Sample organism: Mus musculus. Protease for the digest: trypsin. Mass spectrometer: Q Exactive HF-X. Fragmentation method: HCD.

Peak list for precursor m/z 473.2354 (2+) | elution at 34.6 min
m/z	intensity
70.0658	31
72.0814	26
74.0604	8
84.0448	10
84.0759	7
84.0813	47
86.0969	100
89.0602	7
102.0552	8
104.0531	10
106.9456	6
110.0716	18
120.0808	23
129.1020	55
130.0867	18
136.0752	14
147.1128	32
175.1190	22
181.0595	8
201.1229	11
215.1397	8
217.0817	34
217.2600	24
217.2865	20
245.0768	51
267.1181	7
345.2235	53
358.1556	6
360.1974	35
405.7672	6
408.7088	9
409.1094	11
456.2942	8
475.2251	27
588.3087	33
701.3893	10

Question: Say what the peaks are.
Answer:
  175.12 y(1) +R
  360.20 y(3) +GQ
  475.23 y(4) +D
  588.31 y(5) +L
  701.39 y(6) +I
  245.08 b(2) +DE
  358.16 b(3) +I
  217.08 a(2)
  84.04 imm E-H2O
  86.10 imm L/I
  102.06 imm E

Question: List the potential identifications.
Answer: DEILDGQR
Certainty: almost certain, 99%

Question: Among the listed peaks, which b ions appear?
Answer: b2 and b3.

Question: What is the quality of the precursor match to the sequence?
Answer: Theory gives m/z 473.2354; the error is then -0.1 ppm.

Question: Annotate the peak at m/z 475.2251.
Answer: That peak, m/z 475.2251, is y(4): the last 4 residues (DGQR), charge 1+.

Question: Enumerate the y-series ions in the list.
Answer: y1, y3, y4, y5 and y6.